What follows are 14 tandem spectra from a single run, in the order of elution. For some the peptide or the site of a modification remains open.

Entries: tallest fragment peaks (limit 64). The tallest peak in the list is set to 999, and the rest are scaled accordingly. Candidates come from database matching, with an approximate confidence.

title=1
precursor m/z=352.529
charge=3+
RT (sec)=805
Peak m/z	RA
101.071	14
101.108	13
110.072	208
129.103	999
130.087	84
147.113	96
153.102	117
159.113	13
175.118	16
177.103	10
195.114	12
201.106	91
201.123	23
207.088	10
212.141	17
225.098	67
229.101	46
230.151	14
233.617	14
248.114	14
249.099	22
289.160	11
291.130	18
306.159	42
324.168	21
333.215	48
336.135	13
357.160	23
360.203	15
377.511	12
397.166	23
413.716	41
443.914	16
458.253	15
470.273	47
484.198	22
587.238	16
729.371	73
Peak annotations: 147.113 y(1) | 333.215 y(3) | 470.273 y(4) | 729.371 y(6) | 413.716 y(7)++ | 230.151 b(2) | 129.103 y(1)-H2O | 130.087 y(1)-NH3 | 212.141 b(2)-H2O | 306.159 internal HSV-H2O | 324.168 internal HSV | 357.160 internal PMQ | 397.166 internal MQH | 484.198 internal MQHS | 101.071 imm(Q) | 101.108 imm(K) | 110.072 imm(H)
Candidate sequences:
1. TKPMQHSVK: high
Calculated monoisotopic mass: 1054.5593 Da; Intensity explained: 76%; Backbone bonds with an ion: 5 of 8; Stretches of unproven order: T1-K2, M4-Q5, S7-V8

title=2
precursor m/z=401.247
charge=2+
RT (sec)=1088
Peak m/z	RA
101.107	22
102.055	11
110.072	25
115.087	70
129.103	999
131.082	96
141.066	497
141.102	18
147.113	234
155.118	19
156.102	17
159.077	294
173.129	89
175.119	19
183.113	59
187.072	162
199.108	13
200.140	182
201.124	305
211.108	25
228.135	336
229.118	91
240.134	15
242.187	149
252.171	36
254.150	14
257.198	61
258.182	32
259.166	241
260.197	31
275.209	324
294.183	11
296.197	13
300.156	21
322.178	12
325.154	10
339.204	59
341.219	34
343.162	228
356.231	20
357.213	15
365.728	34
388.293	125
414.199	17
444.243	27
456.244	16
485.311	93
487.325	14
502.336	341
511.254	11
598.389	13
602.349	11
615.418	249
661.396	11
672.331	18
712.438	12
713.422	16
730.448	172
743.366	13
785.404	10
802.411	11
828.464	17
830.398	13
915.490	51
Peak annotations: 147.113 y(1) | 275.209 y(2) | 388.293 y(3) | 502.336 y(4) | 615.418 y(5) | 730.448 y(6) | 365.728 y(6)++ | 187.072 b(2) | 300.156 b(3) | 414.199 b(4) | 129.103 y(1)-H2O | 257.198 y(2)-H2O | 258.182 y(2)-NH3 | 485.311 y(4)-NH3 | 598.389 y(5)-NH3 | 712.438 y(6)-H2O | 713.422 y(6)-NH3 | 357.213 y(6)-NH3++ | 159.077 a(2) | 341.219 internal INL | 343.162 internal DIN | 356.231 internal NLK | 456.244 internal DINL | 101.107 imm(K)
Candidate sequences:
1. ADINLKK: high
Calculated monoisotopic mass: 800.4756 Da; Intensity explained: 57%; Backbone bonds with an ion: 6 of 6; Source protein: 5'-nucleotidase, C-terminal domain protein (Modular protein) (FUT82_02800, A0A0B7GW18); Stretches of unproven order: none

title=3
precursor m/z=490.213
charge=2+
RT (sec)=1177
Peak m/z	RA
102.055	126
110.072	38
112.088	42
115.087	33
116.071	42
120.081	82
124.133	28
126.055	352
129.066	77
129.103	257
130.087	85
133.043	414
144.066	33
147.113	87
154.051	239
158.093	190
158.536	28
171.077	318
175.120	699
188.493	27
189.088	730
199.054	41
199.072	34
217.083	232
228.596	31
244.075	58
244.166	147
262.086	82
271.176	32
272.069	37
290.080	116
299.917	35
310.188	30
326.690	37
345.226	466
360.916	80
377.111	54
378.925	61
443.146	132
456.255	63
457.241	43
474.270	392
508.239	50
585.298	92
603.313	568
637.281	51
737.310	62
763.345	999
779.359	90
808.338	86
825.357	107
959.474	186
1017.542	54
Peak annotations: 175.120 y(1) | 345.226 y(3) | 474.270 y(4) | 603.313 y(5) | 763.345 y(6) | 217.083 b(2) | 377.111 b(3) | 158.093 y(1)-NH3 | 271.176 y(2)-NH3 | 456.255 y(4)-H2O | 457.241 y(4)-NH3 | 585.298 y(5)-H2O | 199.072 b(2)-H2O | 189.088 a(2) | 262.086 internal EC[Carbamidomethyl]-CO | 272.069 internal EC[Carbamidomethyl]-H2O | 290.080 internal EC[Carbamidomethyl] | 102.055 imm(E) | 112.088 imm(R-NH3) | 133.043 imm(C(cam))
Candidate sequences:
1. SEC[Carbamidomethyl]EEGLR: high
Calculated monoisotopic mass: 978.4077 Da; Intensity explained: 64%; Backbone bonds with an ion: 5 of 7; Source protein: Galactokinase (galK, A0A0B7GUW5); Stretches of unproven order: S1-E2, G6-L7

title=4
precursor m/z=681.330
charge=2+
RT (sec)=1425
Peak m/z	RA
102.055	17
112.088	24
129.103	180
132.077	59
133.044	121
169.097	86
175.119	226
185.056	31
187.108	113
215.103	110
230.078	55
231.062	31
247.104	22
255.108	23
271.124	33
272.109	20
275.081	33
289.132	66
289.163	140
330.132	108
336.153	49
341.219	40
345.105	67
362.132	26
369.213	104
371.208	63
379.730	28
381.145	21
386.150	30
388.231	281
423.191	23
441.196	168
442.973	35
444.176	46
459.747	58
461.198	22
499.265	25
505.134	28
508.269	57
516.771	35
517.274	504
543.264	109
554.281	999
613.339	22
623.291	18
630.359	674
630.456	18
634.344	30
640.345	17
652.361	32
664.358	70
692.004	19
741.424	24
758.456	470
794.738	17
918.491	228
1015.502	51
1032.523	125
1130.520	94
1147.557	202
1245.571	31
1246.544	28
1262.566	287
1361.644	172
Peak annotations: 175.119 y(1) | 289.163 y(2) | 388.231 y(3) | 517.274 y(4) | 630.359 y(5) | 758.456 y(6) | 379.730 y(6)++ | 918.491 y(7) | 459.747 y(7)++ | 1032.523 y(8) | 516.771 y(8)++ | 1147.557 y(9) | 215.103 b(2) | 330.132 b(3) | 444.176 b(4) | 423.191 b(7)++ | 371.208 y(3)-NH3 | 499.265 y(4)-H2O | 613.339 y(5)-NH3 | 741.424 y(6)-NH3 | 1015.502 y(8)-NH3 | 1130.520 y(9)-NH3 | 1245.571 y(10)-NH3 | 187.108 a(2) | 1361.644 precursor | 230.078 internal DN | 231.062 internal DD | 275.081 internal NC[Carbamidomethyl] | 289.132 internal C[Carbamidomethyl]K | 345.105 internal DDN | 505.134 internal DDNC[Carbamidomethyl] | 102.055 imm(E) | 112.088 imm(R-NH3) | 133.044 imm(C(cam))
Candidate sequences:
1. VDDNC[Carbamidomethyl]KLEVNR: high
Calculated monoisotopic mass: 1360.6405 Da; Intensity explained: 62%; Backbone bonds with an ion: 9 of 10; Source protein: Sec translocon accessory complex subunit YajC (yajC, A0A0B7GY68); Stretches of unproven order: V1-D2

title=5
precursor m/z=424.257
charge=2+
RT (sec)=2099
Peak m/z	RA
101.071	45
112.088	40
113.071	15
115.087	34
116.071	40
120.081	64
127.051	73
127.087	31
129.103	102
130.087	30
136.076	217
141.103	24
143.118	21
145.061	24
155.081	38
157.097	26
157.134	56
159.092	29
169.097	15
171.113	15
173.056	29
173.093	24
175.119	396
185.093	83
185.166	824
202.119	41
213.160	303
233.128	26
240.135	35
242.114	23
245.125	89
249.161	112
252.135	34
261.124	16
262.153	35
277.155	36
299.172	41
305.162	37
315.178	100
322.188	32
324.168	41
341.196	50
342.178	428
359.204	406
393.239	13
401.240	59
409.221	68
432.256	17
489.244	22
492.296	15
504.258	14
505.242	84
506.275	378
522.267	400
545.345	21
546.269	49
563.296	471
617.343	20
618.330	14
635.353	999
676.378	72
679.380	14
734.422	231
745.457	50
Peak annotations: 175.119 y(1) | 262.153 y(2) | 359.204 y(3) | 522.267 y(4) | 635.353 y(5) | 734.422 y(6) | 213.160 b(2) | 245.125 y(2)-NH3 | 341.196 y(3)-H2O | 342.178 y(3)-NH3 | 504.258 y(4)-H2O | 505.242 y(4)-NH3 | 617.343 y(5)-H2O | 618.330 y(5)-NH3 | 185.166 a(2) | 157.097 internal PS-CO | 185.093 internal PS | 233.128 internal YP-CO | 249.161 internal IY-CO | 261.124 internal YP | 277.155 internal IY | 112.088 imm(R-NH3) | 136.076 imm(Y)
Candidate sequences:
1. IVIYPSR: high
Calculated monoisotopic mass: 846.4963 Da; Intensity explained: 67%; Backbone bonds with an ion: 6 of 6; Stretches of unproven order: none
Another precursor seems to contribute: GDLGPSFR (2+, m/z 424.72): 173.056 b(2) | 322.188 y(2) | 409.221 y(3) | 506.275 y(4) | 563.296 y(5) | 676.378 y(6)

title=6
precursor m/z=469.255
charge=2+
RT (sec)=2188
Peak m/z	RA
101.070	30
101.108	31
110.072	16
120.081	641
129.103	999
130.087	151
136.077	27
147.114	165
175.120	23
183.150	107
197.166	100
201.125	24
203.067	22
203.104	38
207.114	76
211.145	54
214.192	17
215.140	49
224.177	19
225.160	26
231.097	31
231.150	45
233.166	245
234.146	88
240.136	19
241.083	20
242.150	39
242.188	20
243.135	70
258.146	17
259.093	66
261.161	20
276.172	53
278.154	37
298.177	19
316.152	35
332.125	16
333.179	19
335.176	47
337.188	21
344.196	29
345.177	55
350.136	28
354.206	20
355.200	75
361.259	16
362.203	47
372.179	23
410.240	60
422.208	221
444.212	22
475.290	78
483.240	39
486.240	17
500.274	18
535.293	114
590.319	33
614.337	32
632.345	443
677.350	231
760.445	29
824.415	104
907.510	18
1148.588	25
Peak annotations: 147.114 y(1) | 234.146 y(2) | 362.203 y(3) | 475.290 y(4) | 590.319 y(5) | 677.350 y(6) | 824.415 y(7) | 261.161 b(2) | 129.103 y(1)-H2O | 130.087 y(1)-NH3 | 344.196 y(3)-H2O | 345.177 y(3)-NH3 | 233.166 a(2) | 316.152 internal SDL | 332.125 internal FSD-H2O | 350.136 internal FSD | 444.212 internal SDLQ | 101.070 imm(Q) | 101.108 imm(K) | 120.081 imm(F)
Candidate sequences:
1. LFSDLQSK: high
Calculated monoisotopic mass: 936.4916 Da; Intensity explained: 57%; Backbone bonds with an ion: 7 of 7; Source protein: Erythromycin esterase family protein (FUT82_07720, A0A0B7GVQ1); Stretches of unproven order: none
Another precursor seems to contribute: KIEEFKPLSGMK (3+, m/z 469.60): 242.188 b(2) | 278.154 y(2) | 335.176 y(3) | 422.208 y(4) | 500.274 b(4) | 535.293 y(5) | 632.345 y(6) | 760.445 y(7) | 907.510 y(8)

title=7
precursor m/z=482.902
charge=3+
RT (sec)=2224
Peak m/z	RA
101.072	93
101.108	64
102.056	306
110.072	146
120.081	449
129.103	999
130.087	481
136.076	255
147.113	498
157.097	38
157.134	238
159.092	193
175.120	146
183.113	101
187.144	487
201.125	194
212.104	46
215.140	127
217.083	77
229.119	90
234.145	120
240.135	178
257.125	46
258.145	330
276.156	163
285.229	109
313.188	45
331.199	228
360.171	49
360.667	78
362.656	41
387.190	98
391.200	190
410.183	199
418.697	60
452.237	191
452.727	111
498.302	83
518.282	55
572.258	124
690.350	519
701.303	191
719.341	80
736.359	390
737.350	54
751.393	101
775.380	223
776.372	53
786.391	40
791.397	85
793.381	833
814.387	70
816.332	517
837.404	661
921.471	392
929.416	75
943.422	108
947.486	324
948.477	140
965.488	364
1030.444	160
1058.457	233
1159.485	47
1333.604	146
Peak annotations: 147.113 y(1) | 276.156 y(2) | 518.282 y(4) | 452.237 y(7)++ | 1333.604 y(10) | 229.119 b(2) | 814.387 b(6) | 929.416 b(7) | 129.103 y(1)-H2O | 130.087 y(1)-NH3 | 258.145 y(2)-H2O | 387.190 y(3)-H2O | 201.125 a(2) | 786.391 a(6) | 101.108 imm(K) | 102.056 imm(E) | 159.092 imm(W)
Candidate sequences:
1. IDEWRNDLEEK: high
Calculated monoisotopic mass: 1445.6787 Da; Intensity explained: 30%; Backbone bonds with an ion: 7 of 10; Source protein: Uncharacterized protein (FUT82_04485, A0A0B7GW31); Stretches of unproven order: E3-W4, R5-N6, L8-E9

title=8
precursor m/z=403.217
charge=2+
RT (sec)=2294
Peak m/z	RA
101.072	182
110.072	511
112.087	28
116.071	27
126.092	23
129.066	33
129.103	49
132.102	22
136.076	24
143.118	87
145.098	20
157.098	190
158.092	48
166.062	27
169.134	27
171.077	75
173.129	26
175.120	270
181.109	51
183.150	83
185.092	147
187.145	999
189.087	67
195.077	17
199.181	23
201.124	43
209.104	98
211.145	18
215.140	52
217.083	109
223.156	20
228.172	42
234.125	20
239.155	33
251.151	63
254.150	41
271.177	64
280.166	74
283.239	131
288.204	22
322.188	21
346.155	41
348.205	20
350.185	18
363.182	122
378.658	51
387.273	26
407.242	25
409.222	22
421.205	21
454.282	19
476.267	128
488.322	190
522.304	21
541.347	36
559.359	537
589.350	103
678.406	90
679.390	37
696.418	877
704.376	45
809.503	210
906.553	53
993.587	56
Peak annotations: 175.120 y(1) | 363.182 y(3) | 476.267 y(4) | 589.350 y(5) | 704.376 y(6) | 217.083 b(2) | 158.092 y(1)-NH3 | 346.155 y(3)-NH3 | 189.087 a(2) | 112.087 imm(R-NH3)
Candidate sequences:
1. TDLIGMR: fairly high
Calculated monoisotopic mass: 804.4164 Da; Intensity explained: 14%; Backbone bonds with an ion: 5 of 6; Stretches of unproven order: G5-M6
Another precursor seems to contribute: TISPLHATVLR (3+, m/z 403.24): 215.140 b(2) | 288.204 y(2) | 387.273 y(3) | 488.322 y(4) | 559.359 y(5) | 696.418 y(6) | 809.503 y(7) | 906.553 y(8) | 993.587 y(9)

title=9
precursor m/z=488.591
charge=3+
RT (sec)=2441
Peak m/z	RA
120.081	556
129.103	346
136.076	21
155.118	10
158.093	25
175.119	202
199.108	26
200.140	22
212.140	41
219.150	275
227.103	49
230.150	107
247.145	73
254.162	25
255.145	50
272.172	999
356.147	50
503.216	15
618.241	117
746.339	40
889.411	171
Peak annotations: 175.119 y(1) | 272.172 y(2) | 889.411 y(7) | 247.145 b(2) | 158.093 y(1)-NH3 | 254.162 y(2)-H2O | 255.145 y(2)-NH3 | 219.150 a(2) | 199.108 internal PE-CO | 212.140 internal TK-H2O | 227.103 internal PE | 230.150 internal TK | 356.147 internal PEE | 503.216 internal PEEF | 618.241 internal PEEFD | 120.081 imm(F)
Candidate sequences:
1. VFVTKPEEFDPR: fairly high
Calculated monoisotopic mass: 1462.7456 Da; Intensity explained: 86%; Backbone bonds with an ion: 4 of 11; Source protein: Class II fructose-1,6-bisphosphate aldolase (fba, A0A0B7GVL6); Stretches of unproven order: V1-F2, V3-K5, P6-D10

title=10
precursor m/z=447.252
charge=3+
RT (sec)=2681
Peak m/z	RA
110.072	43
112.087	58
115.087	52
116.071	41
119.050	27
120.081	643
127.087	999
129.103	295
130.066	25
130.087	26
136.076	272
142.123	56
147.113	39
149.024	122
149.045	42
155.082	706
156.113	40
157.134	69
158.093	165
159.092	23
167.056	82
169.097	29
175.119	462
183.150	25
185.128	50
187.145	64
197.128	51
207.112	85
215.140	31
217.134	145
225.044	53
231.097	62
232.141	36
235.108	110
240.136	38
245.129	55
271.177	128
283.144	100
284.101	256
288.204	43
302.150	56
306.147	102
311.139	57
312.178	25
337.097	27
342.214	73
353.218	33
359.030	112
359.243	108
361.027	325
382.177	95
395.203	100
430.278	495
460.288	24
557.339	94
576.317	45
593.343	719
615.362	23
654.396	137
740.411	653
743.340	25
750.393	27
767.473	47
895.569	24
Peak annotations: 175.119 y(1) | 232.141 y(2) | 395.203 y(3) | 743.340 y(7) | 158.093 y(1)-NH3 | 306.147 y(5)-H2O++ | 240.136 b(2)-H2O | 353.218 b(3)-H2O | 112.087 imm(R-NH3) | 120.081 imm(F) | 136.076 imm(Y)
Candidate sequences:
1. EKIILGGSFYGR: fairly high
Calculated monoisotopic mass: 1338.7296 Da; Intensity explained: 21%; Backbone bonds with an ion: 4 of 11; Stretches of unproven order: E1-L5, G6-F9
Another precursor seems to contribute: GPFYAALR (2+, m/z 447.75): 155.082 b(2) | 288.204 y(2) | 302.150 b(3) | 359.243 y(3) | 430.278 y(4) | 593.343 y(5) | 740.411 y(6)

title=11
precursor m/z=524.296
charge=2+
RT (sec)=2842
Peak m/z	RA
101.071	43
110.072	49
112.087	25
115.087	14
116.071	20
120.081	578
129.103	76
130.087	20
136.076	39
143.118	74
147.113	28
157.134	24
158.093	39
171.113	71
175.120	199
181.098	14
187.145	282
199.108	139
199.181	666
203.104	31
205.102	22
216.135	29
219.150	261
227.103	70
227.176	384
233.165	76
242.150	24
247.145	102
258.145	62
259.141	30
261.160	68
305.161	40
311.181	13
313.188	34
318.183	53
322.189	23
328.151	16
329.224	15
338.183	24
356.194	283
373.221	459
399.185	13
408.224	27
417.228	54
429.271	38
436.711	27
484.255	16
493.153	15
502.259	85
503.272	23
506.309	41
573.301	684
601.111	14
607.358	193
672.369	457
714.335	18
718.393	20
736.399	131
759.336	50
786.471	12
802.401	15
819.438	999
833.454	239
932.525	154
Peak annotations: 175.120 y(1) | 322.189 y(2) | 506.309 y(4) | 607.358 y(5) | 736.399 y(6) | 833.454 y(7) | 417.228 y(7)++ | 158.093 y(1)-NH3 | 305.161 y(2)-NH3 | 718.393 y(6)-H2O | 408.224 y(7)-H2O++ | 187.145 a(2) | 328.151 internal PET | 112.087 imm(R-NH3) | 120.081 imm(F)
Candidate sequences:
1. TIPETAIFR: high
Calculated monoisotopic mass: 1046.5760 Da; Intensity explained: 24%; Backbone bonds with an ion: 6 of 8; Stretches of unproven order: T1-I2, A6-I7
Another precursor seems to contribute: ILFVAEPTR (2+, m/z 523.31): 227.176 b(2) | 373.221 y(3) | 502.259 y(4) | 573.301 y(5) | 672.369 y(6) | 819.438 y(7) | 932.525 y(8)

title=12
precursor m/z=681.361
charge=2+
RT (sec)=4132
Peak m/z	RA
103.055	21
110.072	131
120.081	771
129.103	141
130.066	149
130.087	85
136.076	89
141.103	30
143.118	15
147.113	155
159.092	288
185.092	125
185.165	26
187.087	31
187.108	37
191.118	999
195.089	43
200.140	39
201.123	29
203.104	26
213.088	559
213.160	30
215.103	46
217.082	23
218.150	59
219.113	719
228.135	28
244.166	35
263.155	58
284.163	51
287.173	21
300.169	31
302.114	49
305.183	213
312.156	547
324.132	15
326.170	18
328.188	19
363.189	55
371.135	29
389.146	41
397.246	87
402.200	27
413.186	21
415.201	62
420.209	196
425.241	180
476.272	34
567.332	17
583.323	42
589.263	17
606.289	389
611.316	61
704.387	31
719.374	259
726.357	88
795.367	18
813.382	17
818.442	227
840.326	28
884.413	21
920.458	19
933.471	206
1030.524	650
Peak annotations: 147.113 y(1) | 218.150 y(2) | 305.183 y(3) | 420.209 y(4) | 606.289 y(5) | 719.374 y(6) | 818.442 y(7) | 933.471 y(8) | 1030.524 y(9) | 219.113 b(2) | 129.103 y(1)-H2O | 130.087 y(1)-NH3 | 200.140 y(2)-H2O | 201.123 y(2)-NH3 | 287.173 y(3)-H2O | 402.200 y(4)-H2O | 589.263 y(5)-NH3 | 191.118 a(2) | 185.092 internal PD-CO | 185.165 internal VL-CO | 187.108 internal DV-CO | 213.088 internal PD | 213.160 internal VL | 215.103 internal DV | 300.169 internal LW | 302.114 internal WD | 312.156 internal PDV | 326.170 internal IPD | 328.188 internal DVL | 371.135 internal WDS-H2O | 389.146 internal WDS | 415.201 internal LWD | 425.241 internal IPDV | 611.316 internal PDVLW | 120.081 imm(F) | 159.092 imm(W)
Candidate sequences:
1. AFIPDVLWDSAK: high
Calculated monoisotopic mass: 1360.7027 Da; Intensity explained: 86%; Backbone bonds with an ion: 10 of 11; Stretches of unproven order: A1-F2

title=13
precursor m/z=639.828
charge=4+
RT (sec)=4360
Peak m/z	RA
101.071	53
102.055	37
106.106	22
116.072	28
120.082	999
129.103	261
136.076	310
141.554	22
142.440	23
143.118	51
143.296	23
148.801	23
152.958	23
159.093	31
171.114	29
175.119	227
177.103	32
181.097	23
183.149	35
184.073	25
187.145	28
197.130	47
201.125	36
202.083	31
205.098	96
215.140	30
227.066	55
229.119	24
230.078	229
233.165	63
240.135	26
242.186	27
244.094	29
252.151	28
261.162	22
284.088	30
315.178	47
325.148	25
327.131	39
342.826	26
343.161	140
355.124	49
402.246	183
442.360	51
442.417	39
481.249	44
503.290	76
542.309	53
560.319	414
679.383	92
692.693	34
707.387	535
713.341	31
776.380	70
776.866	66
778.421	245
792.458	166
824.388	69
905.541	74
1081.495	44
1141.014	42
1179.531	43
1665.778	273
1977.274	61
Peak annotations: 175.119 y(1) | 402.246 y(4) | 503.290 y(5) | 252.151 y(5)++ | 560.319 y(6) | 707.387 y(7) | 778.421 y(8) | 230.078 b(2) | 343.161 b(3) | 776.380 b(12)++ | 1665.778 b(13) | 542.309 y(6)-H2O | 325.148 b(3)-H2O | 824.388 b(13)-H2O++ | 202.083 a(2) | 143.118 internal GL-CO | 171.114 internal GL | 177.103 internal FG-CO | 201.125 internal DL-CO | 205.098 internal FG | 229.119 internal DL | 242.186 internal LK | 101.071 imm(Q) | 102.055 imm(E) | 120.082 imm(F) | 136.076 imm(Y)
Candidate sequences:
1. NDLKELEDRFYQNLAFGTGGLR: fairly high
Calculated monoisotopic mass: 2555.2769 Da; Intensity explained: 70%; Backbone bonds with an ion: 10 of 21; Source protein: Phospho-sugar mutase (pgcA, A0A0B7H150); Stretches of unproven order: N1-D2, K4-Q12, G19-L21

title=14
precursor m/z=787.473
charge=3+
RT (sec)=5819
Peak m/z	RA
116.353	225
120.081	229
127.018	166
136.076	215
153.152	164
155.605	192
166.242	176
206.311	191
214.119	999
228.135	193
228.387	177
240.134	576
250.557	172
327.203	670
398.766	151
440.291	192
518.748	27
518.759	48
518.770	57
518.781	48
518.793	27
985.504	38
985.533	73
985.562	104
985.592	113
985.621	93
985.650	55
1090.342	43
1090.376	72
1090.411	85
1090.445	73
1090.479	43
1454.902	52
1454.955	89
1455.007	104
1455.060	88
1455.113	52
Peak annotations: 985.592 y(10) | 214.119 b(2) | 327.203 b(3) | 440.291 b(4) | 240.134 internal PAA
Candidate sequences:
1. VNILVLPAAVQGAEAAASIIAQLK: low

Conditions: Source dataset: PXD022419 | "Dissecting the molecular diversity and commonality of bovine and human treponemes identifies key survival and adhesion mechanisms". Experimental condition: material: cell pellet. Protein cleavage by trypsin. The instrument used was Q Exactive.